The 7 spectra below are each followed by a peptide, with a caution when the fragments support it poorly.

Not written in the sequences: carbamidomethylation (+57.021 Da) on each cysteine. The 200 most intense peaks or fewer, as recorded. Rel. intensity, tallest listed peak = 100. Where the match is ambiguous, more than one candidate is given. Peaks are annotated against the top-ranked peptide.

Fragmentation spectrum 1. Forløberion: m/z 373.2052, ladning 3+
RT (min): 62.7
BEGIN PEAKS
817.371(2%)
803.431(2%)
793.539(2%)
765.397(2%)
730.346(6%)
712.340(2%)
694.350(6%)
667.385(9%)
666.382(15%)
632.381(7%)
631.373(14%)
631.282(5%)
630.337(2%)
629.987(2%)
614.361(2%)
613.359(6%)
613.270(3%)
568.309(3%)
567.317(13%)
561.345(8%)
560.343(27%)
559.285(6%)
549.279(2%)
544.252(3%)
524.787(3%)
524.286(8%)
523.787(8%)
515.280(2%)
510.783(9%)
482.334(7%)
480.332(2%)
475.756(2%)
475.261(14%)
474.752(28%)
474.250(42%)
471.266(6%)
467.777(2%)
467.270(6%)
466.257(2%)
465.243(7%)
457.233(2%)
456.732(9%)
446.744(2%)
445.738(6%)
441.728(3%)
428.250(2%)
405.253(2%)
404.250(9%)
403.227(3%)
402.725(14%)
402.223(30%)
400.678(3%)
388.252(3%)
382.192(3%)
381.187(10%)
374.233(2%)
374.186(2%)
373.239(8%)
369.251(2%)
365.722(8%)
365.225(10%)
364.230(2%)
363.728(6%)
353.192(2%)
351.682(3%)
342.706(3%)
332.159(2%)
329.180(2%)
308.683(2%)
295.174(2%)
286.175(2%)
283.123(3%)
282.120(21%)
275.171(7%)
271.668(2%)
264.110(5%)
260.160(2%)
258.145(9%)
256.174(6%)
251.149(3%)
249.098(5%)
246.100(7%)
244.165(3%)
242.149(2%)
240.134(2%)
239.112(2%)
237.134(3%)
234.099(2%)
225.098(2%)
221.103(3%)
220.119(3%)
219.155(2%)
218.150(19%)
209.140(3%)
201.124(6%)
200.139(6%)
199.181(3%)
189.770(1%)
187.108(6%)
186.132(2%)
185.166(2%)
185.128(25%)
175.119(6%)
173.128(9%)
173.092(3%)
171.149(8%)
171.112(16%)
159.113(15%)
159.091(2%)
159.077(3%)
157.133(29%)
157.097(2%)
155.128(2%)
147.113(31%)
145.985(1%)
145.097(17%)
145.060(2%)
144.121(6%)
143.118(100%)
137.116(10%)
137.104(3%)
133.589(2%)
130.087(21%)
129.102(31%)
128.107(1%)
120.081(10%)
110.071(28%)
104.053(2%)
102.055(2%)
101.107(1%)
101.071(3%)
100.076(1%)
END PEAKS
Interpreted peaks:
m/z 147.113: y1 +K
m/z 218.150: y2 +A
m/z 159.113: y3++ +V
m/z 404.250: y4 +S
m/z 567.317: y5 +Y
m/z 666.382: y6 +V
m/z 402.223: y7++ +H
m/z 445.738: y8++ +S
m/z 474.250: y9++ +G
m/z 523.787: y10++ +V
m/z 171.112: b2 +AV
m/z 129.102: y1-H2O
m/z 130.087: y1-NH3
m/z 201.124: y2-NH3
m/z 465.243: y9-H2O++
m/z 441.728: b9-H2O++
m/z 143.118: a2
m/z 200.139: a3
m/z 145.060: int. GS
m/z 157.097: int. VG
m/z 187.108: int. SV
m/z 209.140: int. HV-CO
m/z 225.098: int. SH
m/z 237.134: int. HV
m/z 240.134: int. SVA-H2O
m/z 258.145: int. SVA
m/z 264.110: int. GSH-H2O
m/z 282.120: int. GSH
m/z 381.187: int. VGSH
m/z 101.107: Imm-K
m/z 110.071: Imm-H
m/z 144.121: a2 isotope
m/z 219.155: y2 isotope
m/z 283.123: int. GSH isotope
m/z 382.192: int. VGSH isotope
m/z 402.725: y7++ isotope
m/z 403.227: y7++ 2nd isotope
m/z 405.253: y4 isotope
m/z 474.752: y9++ isotope
m/z 524.286: y10++ isotope
m/z 524.787: y10++ 2nd isotope
m/z 667.385: y6 isotope
Peptide: AVGSHVYSVAK
How sure: 0.99
Modified residues: none
Chemical formula: C50H80N14O15
Organism: Homo sapiens
Stretches of unproven order: none

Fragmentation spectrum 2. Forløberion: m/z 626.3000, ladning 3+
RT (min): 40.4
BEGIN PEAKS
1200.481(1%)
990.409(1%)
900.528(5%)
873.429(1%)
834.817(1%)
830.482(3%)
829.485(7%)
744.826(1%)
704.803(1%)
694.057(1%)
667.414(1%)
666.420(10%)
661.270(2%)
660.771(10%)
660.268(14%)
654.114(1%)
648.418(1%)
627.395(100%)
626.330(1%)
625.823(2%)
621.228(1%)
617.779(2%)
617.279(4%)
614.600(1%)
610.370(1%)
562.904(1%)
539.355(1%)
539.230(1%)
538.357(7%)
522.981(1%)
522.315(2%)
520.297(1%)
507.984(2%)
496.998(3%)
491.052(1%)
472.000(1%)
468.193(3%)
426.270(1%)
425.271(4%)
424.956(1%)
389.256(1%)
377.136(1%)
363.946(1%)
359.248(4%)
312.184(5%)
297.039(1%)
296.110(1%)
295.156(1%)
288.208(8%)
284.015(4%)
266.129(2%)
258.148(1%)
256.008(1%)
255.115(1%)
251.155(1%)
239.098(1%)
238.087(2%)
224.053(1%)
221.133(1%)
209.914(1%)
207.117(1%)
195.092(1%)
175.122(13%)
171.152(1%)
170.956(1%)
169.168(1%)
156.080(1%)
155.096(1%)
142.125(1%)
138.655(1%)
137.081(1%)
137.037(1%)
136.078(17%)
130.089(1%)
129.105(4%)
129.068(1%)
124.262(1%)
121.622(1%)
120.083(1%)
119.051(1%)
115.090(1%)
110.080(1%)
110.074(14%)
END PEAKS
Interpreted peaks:
m/z 175.122: y1 +R
m/z 312.184: y2 +H
m/z 538.357: y4 +II
m/z 295.156: y2-NH3
m/z 110.074: Imm-H
m/z 136.078: Imm-Y
m/z 137.081: Imm-Y isotope
m/z 539.355: y4 isotope
Peptide: RHQADACHAYQIIHR selected as M+1
How sure: 0.30
Other contenders: RHQADACHAYQ(deam)IIHR (0.15); RHQ(deam)ADACHAYQIIHR (0.15)

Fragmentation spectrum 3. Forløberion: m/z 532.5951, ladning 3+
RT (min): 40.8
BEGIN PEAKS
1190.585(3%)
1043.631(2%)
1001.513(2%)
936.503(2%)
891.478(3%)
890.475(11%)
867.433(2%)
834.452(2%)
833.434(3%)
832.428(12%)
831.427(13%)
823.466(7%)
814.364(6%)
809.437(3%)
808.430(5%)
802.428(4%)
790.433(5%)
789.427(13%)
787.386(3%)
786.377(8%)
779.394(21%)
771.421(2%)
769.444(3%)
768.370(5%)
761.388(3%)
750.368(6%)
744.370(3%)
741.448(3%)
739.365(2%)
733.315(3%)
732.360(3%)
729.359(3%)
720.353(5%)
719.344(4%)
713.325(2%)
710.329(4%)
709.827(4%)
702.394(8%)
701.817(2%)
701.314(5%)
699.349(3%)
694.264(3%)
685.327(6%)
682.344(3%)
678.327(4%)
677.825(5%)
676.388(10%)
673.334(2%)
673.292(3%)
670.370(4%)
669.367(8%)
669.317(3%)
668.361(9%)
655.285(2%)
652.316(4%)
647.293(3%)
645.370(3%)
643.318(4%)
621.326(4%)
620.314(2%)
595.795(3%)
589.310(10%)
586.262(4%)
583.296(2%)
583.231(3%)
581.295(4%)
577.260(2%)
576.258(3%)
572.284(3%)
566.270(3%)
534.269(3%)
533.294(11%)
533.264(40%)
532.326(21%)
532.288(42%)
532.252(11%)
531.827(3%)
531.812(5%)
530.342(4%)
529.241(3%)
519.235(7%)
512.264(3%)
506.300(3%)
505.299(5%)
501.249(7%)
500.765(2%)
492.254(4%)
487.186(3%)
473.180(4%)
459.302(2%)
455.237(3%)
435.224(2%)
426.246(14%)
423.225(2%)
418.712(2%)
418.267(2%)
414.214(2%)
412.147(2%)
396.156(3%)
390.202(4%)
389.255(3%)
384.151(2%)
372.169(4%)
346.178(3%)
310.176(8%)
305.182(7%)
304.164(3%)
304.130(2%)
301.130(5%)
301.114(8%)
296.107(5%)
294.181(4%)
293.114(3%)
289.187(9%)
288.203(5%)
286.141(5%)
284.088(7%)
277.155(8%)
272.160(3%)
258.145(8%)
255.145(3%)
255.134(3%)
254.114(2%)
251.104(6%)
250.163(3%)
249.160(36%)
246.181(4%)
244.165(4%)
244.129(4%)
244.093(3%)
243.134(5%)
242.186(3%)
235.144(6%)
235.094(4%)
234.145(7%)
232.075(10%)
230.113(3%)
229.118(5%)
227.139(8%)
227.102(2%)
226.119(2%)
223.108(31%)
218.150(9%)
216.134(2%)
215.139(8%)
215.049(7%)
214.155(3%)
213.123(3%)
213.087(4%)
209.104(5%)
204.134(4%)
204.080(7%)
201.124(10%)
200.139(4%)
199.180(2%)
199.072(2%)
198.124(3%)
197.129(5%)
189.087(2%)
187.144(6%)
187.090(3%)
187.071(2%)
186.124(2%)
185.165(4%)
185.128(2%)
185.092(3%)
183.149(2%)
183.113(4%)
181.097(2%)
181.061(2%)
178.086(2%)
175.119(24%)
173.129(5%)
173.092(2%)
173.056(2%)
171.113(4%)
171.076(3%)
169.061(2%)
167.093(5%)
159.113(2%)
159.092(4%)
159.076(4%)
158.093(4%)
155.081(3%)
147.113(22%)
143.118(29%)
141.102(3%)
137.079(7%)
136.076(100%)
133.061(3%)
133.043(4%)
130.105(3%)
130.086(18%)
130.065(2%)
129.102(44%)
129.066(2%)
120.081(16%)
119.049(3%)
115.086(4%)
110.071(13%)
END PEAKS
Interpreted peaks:
m/z 147.113: y1 +K
m/z 218.150: y2 +A
m/z 289.187: y3 +A
m/z 426.246: y4 +H
m/z 589.310: y5 +Y
m/z 702.394: y6 +L
m/z 789.427: y7 +S
m/z 890.475: y8 +T
m/z 1190.585: y11 +GDQ
m/z 595.795: y11++
m/z 277.155: b2 +YL
m/z 129.102: y1-H2O
m/z 130.086: y1-NH3
m/z 200.139: y2-H2O
m/z 201.124: y2-NH3
m/z 272.160: y3-NH3
m/z 572.284: y5-NH3
m/z 771.421: y7-H2O
m/z 1001.513: y9-NH3
m/z 500.765: y9-H2O++
m/z 249.160: a2
m/z 301.114: int. GDQ
m/z 372.169: int. YHA
m/z 414.214: int. LYH
m/z 501.249: int. SLYH
m/z 110.071: Imm-H
m/z 136.076: Imm-Y
m/z 130.105: y1-H2O isotope
m/z 137.079: Imm-Y isotope
m/z 250.163: a2 isotope
m/z 790.433: y7 isotope
m/z 891.478: y8 isotope
Peptide: YLEGDQTSLYHAAK
How sure: 0.99
Modified residues: none
Chemical formula: C71H106N18O24
Organism: Homo sapiens
Stretches of unproven order: Y1-L2, G4-Q6

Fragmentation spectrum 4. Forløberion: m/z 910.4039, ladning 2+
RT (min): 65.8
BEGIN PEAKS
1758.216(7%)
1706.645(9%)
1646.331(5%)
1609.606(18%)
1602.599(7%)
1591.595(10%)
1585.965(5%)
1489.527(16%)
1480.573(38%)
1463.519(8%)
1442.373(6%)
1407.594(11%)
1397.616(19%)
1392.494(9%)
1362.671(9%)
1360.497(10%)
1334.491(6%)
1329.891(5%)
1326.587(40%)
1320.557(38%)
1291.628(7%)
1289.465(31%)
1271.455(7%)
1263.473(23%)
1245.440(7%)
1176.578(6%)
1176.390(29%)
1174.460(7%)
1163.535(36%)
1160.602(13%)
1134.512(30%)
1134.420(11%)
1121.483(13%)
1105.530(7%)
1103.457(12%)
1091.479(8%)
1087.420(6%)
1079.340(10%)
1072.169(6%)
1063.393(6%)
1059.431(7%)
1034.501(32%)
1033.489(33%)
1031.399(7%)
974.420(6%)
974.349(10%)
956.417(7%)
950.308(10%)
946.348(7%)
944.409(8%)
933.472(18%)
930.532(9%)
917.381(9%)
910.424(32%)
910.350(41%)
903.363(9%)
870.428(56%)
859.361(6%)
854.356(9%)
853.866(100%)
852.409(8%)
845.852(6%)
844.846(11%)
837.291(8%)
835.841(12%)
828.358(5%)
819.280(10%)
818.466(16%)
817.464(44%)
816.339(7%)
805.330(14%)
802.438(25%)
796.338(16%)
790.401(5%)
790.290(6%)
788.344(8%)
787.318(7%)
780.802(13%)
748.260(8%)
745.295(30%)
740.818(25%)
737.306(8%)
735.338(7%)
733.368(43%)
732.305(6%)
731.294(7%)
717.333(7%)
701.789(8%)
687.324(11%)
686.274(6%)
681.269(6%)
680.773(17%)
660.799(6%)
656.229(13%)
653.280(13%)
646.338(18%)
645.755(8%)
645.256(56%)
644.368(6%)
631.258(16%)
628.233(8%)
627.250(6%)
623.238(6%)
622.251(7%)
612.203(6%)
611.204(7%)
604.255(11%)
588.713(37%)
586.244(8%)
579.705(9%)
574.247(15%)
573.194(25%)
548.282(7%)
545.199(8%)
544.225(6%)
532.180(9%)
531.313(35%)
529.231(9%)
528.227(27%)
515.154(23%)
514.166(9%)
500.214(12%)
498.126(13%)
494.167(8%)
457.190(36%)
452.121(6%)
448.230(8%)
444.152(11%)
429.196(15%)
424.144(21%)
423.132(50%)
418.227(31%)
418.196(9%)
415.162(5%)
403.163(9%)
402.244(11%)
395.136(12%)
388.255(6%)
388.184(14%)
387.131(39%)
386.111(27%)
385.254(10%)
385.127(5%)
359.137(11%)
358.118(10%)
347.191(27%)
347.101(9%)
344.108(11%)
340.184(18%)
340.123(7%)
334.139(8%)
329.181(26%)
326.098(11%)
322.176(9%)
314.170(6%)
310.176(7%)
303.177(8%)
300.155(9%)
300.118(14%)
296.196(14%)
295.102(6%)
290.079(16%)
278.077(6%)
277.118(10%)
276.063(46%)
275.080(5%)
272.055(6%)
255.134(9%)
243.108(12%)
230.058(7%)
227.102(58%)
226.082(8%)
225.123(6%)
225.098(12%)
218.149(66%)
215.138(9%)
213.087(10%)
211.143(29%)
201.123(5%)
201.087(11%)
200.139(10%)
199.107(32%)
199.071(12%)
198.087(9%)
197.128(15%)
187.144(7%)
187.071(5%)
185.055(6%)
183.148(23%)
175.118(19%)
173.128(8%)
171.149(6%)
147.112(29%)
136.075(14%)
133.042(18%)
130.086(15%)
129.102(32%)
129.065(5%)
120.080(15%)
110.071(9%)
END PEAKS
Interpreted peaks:
m/z 147.112: y1 +K
m/z 218.149: y2 +A
m/z 347.191: y3 +E
m/z 418.227: y4 +A
m/z 531.313: y5 +L
m/z 646.338: y6 +D
m/z 733.368: y7 +S
m/z 870.428: y8 +H
m/z 1033.489: y9 +Y
m/z 660.799: y12++ +GET
m/z 740.818: y13++ +C
m/z 853.866: y15++ +PE
m/z 211.143: b2 +IP
m/z 340.184: b3 +E
m/z 500.214: b4 +C
m/z 686.274: b6 +GE
m/z 787.318: b7 +T
m/z 544.225: b9++ +YH
m/z 645.256: b11++ +SD
m/z 129.102: y1-H2O
m/z 130.086: y1-NH3
m/z 200.139: y2-H2O
m/z 201.123: y2-NH3
m/z 329.181: y3-H2O
m/z 852.409: y8-H2O
m/z 796.338: y14-H2O++
m/z 322.176: b3-H2O
m/z 183.148: a2
m/z 300.155: int. DLA
m/z 314.170: int. LAE
m/z 340.123: int. HSD
m/z 347.101: int. ECG
m/z 387.131: int. PEC
m/z 429.196: int. DLAE
m/z 444.152: int. PECG
m/z 573.194: int. PECGE
m/z 110.071: Imm-H
m/z 133.042: Imm-C(cam)
m/z 136.075: Imm-Y
m/z 645.755: b11++ isotope
m/z 1034.501: y9 isotope
Peptide: IPECGETYHSDLAEAK
How sure: 0.90
Modified residues: only the fixed ones
Chemical formula: C77H118N20O29S
Organism: Homo sapiens
Stretches of unproven order: G5-E6

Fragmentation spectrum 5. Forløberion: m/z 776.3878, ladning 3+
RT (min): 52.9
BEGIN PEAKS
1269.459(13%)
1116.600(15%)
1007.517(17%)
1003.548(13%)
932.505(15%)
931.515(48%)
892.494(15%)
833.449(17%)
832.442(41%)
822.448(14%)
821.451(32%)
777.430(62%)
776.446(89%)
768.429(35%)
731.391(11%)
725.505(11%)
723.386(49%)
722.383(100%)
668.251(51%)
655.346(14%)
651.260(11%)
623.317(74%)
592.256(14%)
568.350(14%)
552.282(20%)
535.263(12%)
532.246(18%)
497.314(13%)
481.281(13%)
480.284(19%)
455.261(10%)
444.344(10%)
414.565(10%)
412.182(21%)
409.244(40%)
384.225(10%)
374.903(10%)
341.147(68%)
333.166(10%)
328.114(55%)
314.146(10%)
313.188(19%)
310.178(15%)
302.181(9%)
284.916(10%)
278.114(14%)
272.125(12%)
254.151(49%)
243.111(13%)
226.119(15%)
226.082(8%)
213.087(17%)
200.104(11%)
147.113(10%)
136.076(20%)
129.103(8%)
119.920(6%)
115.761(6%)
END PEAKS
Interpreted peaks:
m/z 147.113: y1 +K
m/z 310.178: y2 +Y
m/z 552.282: y4 +NQ
m/z 623.317: y5 +A
m/z 722.383: y6 +V
m/z 821.451: y7 +V
m/z 892.494: y8 +A
m/z 1007.517: y9 +D
m/z 200.104: b2 +QA
m/z 313.188: b3 +L
m/z 497.314: b5 +LA
m/z 568.350: b6 +A
m/z 768.429: b8 +AE
m/z 129.103: y1-H2O
m/z 535.263: y4-NH3
m/z 409.244: b4-NH3
m/z 480.284: b5-NH3
m/z 272.125: int. AAE
m/z 314.146: int. ANQ
m/z 328.114: int. PDD
m/z 341.147: int. DPQ
m/z 384.225: int. VVAN
m/z 412.182: int. PQDA
m/z 668.251: int. PDDPQD
m/z 136.076: Imm-Y
m/z 723.386: y6 isotope
m/z 822.448: y7 isotope
Peptide: QALLAAAEPDDPQDAVVANQYK
How sure: 0.99
Modified residues: none
Chemical formula: C101H159N27O36
Organism: Homo sapiens
Stretches of unproven order: Q1-A2, L4-A5, A7-E8, P9-Q13, N19-Q20

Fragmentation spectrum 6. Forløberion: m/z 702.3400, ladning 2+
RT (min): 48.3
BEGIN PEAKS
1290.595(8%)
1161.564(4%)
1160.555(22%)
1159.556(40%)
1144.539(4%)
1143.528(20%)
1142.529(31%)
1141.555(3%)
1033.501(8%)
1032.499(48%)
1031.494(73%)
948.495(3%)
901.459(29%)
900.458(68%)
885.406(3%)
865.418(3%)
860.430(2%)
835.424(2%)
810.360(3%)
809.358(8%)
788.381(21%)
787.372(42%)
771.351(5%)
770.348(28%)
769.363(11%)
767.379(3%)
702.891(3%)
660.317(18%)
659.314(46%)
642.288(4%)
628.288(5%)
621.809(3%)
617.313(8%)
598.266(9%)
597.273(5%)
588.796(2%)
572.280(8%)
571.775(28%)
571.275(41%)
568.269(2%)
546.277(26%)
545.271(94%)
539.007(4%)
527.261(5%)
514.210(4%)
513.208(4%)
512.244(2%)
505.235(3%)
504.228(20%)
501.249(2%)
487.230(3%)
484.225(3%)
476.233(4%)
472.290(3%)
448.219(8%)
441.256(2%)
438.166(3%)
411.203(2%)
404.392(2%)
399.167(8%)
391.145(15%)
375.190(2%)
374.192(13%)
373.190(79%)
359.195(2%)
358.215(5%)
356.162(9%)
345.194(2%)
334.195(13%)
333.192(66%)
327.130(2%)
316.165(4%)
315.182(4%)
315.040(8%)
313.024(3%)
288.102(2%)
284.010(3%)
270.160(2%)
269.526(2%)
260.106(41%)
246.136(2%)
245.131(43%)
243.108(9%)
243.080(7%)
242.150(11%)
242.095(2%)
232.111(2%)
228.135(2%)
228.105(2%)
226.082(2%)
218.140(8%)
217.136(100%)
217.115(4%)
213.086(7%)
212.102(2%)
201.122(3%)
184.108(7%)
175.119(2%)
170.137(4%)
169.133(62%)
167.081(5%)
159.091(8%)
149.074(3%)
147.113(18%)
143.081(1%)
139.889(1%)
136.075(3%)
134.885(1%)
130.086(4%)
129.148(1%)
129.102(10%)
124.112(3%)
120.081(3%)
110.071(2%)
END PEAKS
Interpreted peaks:
m/z 147.113: y1 +K
m/z 333.192: y2 +W
m/z 448.219: y3 +D
m/z 545.271: y4 +P
m/z 659.314: y5 +N
m/z 787.372: y6 +Q
m/z 900.458: y7 +L
m/z 1031.494: y8 +M
m/z 1159.556: y9 +Q
m/z 1290.595: y10 +M
m/z 245.131: b2 +IM
m/z 373.190: b3 +Q
m/z 504.228: b4 +M
m/z 617.313: b5 +L
m/z 129.102: y1-H2O
m/z 130.086: y1-NH3
m/z 315.182: y2-H2O
m/z 316.165: y2-NH3
m/z 527.261: y4-H2O
m/z 642.288: y5-NH3
m/z 769.363: y6-H2O
m/z 770.348: y6-NH3
m/z 1141.555: y9-H2O
m/z 1142.529: y9-NH3
m/z 571.275: y9-H2O++
m/z 356.162: b3-NH3
m/z 217.136: a2
m/z 345.194: a3
m/z 476.233: a4
m/z 184.108: int. NP-CO
m/z 212.102: int. NP
m/z 213.086: int. PD
m/z 232.111: int. MQ-CO
m/z 242.150: int. LQ
m/z 243.108: int. QN
m/z 260.106: int. MQ
m/z 327.130: int. NPD
m/z 391.145: int. MQM
m/z 399.167: int. PDW
m/z 487.230: int. MLQN
m/z 501.249: int. QMLQ
m/z 513.208: int. NPDW
m/z 159.091: Imm-W
m/z 218.140: a2 isotope
m/z 246.136: b2 isotope
m/z 334.195: y2 isotope
m/z 374.192: b3 isotope
m/z 505.235: b4 isotope
m/z 546.277: y4 isotope
m/z 571.775: y9-H2O++ isotope
m/z 572.280: y9-H2O++ 2nd isotope
m/z 660.317: y5 isotope
m/z 771.351: y6-NH3 isotope
m/z 788.381: y6 isotope
m/z 901.459: y7 isotope
m/z 1032.499: y8 isotope
m/z 1033.501: y8 2nd isotope
m/z 1143.528: y9-NH3 isotope
m/z 1144.539: y9-NH3 2nd isotope
m/z 1160.555: y9 isotope
m/z 1161.564: y9 2nd isotope
Peptide: IMQMLQNPDWK
How sure: 0.99
Modified residues: none
Chemical formula: C62H98N16O17S2
Organism: Homo sapiens
Stretches of unproven order: none

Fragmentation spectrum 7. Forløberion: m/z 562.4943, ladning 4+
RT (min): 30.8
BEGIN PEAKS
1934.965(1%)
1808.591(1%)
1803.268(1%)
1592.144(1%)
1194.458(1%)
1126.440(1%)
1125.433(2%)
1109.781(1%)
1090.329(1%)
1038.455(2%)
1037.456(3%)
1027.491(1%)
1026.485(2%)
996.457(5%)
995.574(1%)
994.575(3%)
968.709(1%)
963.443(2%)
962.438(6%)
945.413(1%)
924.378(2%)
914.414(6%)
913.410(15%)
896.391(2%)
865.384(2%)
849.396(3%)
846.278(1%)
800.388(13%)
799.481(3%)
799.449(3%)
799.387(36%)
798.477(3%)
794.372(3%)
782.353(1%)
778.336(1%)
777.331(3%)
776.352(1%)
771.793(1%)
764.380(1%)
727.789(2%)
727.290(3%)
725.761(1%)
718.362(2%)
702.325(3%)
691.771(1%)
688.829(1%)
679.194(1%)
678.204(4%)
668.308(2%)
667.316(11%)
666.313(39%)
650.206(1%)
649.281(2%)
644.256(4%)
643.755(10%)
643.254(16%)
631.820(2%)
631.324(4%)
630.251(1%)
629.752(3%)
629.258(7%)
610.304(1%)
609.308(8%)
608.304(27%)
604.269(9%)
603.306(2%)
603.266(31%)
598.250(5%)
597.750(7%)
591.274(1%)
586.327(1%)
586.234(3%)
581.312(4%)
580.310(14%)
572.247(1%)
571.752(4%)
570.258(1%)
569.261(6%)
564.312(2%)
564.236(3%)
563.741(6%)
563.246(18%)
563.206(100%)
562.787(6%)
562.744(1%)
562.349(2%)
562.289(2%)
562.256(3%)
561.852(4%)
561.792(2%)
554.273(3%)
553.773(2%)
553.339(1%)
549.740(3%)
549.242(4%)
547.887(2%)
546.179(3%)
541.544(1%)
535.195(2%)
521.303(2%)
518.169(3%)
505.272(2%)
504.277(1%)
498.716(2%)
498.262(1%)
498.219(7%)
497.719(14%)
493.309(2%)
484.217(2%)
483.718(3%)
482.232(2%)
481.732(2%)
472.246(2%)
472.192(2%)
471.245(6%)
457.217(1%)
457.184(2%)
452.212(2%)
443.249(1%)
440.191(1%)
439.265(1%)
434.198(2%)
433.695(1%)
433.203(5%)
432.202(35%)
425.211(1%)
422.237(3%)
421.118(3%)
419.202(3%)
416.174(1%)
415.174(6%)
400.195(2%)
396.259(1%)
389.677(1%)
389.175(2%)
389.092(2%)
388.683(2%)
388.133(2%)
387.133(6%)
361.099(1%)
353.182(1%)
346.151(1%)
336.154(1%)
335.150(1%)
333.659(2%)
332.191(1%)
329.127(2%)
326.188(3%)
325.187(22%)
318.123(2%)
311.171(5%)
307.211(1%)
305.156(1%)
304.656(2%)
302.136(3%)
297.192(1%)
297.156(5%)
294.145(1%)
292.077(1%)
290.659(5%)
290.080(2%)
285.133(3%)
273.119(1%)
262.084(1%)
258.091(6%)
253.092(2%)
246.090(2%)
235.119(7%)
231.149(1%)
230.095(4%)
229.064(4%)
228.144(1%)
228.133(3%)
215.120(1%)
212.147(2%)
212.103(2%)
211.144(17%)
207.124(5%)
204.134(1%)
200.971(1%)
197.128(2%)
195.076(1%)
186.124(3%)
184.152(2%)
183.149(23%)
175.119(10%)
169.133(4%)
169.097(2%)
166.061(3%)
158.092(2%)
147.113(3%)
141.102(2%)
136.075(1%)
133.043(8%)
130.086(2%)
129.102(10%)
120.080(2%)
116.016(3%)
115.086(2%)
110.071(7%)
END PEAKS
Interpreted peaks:
m/z 175.119: y1 +R
m/z 335.150: y2 +C
m/z 432.202: y3 +P
m/z 569.261: y4 +H
m/z 285.133: y4++
m/z 666.313: y5 +P
m/z 333.659: y5++
m/z 794.372: y6 +Q
m/z 481.732: y8++ +PA
m/z 228.144: b2 +RA
m/z 471.245: b4 +WG
m/z 608.304: b5 +H
m/z 304.656: b5++
m/z 353.182: b6++ +P
m/z 865.384: b7 +C
m/z 497.719: b8++ +E
m/z 643.254: b10++ +MC
m/z 158.092: y1-NH3
m/z 318.123: y2-NH3
m/z 415.174: y3-NH3
m/z 649.281: y5-NH3
m/z 389.175: y6-NH3++
m/z 591.274: b5-NH3
m/z 443.249: a4
m/z 580.310: a5
m/z 297.156: int. PAQ
m/z 329.127: int. CPA
m/z 387.133: int. PCE
m/z 421.118: int. CEM
m/z 457.184: int. CPAQ
m/z 518.169: int. PCEM
m/z 678.204: int. PCEMC
m/z 110.071: Imm-H
m/z 133.043: Imm-C(cam)
m/z 305.156: b5++ isotope
m/z 388.133: int. PCE isotope
m/z 389.677: y6-NH3++ isotope
m/z 416.174: y3-NH3 isotope
m/z 433.203: y3 isotope
m/z 472.246: b4 isotope
m/z 482.232: y8++ isotope
m/z 498.219: b8++ isotope
m/z 498.716: b8++ 2nd isotope
m/z 570.258: y4 isotope
m/z 581.312: a5 isotope
m/z 609.308: b5 isotope
m/z 643.755: b10++ isotope
m/z 644.256: b10++ 2nd isotope
m/z 667.316: y5 isotope
Peptide: RAWGHPCEMCPAQPHPCR
How sure: 0.99
Modified residues: only the fixed ones
Chemical formula: C93H139N33O25S4
Organism: Homo sapiens
Stretches of unproven order: R1-A2, W3-G4, M9-C10, P11-A12

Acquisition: The sample was obtained from Homo sapiens. Which fragmentation method? HCD.